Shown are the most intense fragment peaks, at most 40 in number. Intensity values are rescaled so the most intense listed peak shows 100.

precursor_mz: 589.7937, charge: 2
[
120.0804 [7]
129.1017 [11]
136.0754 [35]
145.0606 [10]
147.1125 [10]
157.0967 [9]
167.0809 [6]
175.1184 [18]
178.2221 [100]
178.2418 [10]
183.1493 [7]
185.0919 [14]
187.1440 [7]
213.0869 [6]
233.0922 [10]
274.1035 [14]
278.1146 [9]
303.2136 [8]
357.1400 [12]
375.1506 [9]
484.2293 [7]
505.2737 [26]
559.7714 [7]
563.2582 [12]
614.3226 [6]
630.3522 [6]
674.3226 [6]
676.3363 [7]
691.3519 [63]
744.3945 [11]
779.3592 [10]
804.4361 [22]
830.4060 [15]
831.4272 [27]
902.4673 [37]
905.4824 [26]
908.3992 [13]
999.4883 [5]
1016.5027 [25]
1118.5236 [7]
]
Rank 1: no confident match

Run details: Taxonomy: Arabidopsis thaliana. Cleaved with trypsin. The spectra were recorded with HCD fragmentation.